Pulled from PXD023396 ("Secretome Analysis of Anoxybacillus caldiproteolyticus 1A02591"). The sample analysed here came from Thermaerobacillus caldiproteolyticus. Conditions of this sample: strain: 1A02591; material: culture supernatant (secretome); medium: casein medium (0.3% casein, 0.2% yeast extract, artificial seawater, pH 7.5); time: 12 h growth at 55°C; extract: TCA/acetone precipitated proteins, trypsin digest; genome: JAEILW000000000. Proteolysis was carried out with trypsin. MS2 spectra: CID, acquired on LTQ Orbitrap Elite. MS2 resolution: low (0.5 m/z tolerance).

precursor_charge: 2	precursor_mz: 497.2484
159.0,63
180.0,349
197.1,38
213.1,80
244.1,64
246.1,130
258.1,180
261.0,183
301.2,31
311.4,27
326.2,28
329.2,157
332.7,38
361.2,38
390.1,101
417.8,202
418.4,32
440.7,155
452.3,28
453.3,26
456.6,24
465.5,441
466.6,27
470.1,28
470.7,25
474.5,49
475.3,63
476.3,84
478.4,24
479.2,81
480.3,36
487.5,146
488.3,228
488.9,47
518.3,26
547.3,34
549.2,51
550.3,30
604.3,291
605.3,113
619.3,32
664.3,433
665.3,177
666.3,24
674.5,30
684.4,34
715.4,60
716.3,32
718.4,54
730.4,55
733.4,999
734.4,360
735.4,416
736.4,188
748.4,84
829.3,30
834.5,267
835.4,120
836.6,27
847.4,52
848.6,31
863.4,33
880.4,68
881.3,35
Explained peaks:
  246.1 y2 +VK
  476.3 y4 +TE
  547.3 y5 +A
  604.3 y6 +G
  733.4 y7 +E
  880.4 y8 +M[+15.9949]
  440.7 y8++
  261.0 b2 +LM[+15.9949]
  390.1 b3 +E
  518.3 b5 +GA
  619.3 b6 +T
  748.4 b7 +E
  847.4 b8 +V
  715.4 y7-H2O
  863.4 y8-NH3
  730.4 b7-H2O
  829.3 b8-H2O
  488.3 precursor-H2O++
  605.3 y6 isotope
  734.4 y7 isotope
  881.3 y8 isotope
Peptide: LM[+15.9949]EGATEVK (prob. 0.99)
Chemical formula: C41H72N10O16S | Calculated monoisotopic mass: 992.4848 Da | Source protein: Isocitrate dehydrogenase [NADP] (HNR31_000536, A0A7V9Z4B3) | Position in protein: 402-410 | Precursor neutral mass: 992.482 Da